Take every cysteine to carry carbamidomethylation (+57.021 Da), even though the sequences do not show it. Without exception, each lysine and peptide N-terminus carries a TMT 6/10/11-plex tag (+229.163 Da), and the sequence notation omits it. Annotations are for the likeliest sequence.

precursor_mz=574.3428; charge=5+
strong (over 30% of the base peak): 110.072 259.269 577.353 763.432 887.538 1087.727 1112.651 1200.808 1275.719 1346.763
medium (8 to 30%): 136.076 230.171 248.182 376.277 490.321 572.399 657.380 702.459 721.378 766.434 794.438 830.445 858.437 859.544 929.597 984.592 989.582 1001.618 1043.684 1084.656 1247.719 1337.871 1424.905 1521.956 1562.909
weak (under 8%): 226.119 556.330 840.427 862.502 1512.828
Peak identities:
m/z 376.277: y1 +K
m/z 572.399: y3 +PV
m/z 1087.727: y6 +GTK
m/z 1200.808: y7 +L
m/z 1337.871: y8 +H
m/z 1424.905: y9 +S
m/z 1521.956: y10 +P
m/z 702.459: b2 +KN[+0.9840]
m/z 887.538: b4 +GQ
m/z 984.592: b5 +P
m/z 1112.651: b6 +Q
m/z 1275.719: b7 +Y
m/z 1346.763: b8 +A
m/z 1512.828: b10-H2O
m/z 859.544: a4
m/z 1084.656: a6
m/z 1247.719: a7
m/z 226.119: internal-QP
m/z 110.072: H immonium
m/z 136.076: Y immonium
m/z 230.171: intact tag
Top hit: KN[+0.9840]GQPQYAPSHLGTKPVK
Confidence: very strong
Calculated monoisotopic mass: 2866.6840 Da; Precursor mass error: -2.2 ppm; Cleavages seen: 12 of 17; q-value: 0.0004; Residues whose order the peaks leave open: K1-N2, G3-Q4, G13-K15, P16-V17

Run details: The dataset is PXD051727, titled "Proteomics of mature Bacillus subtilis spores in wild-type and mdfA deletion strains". Source organism: Bacillus subtilis PY79. The proteins were cleaved with trypsin. Spectra from Orbitrap Fusion.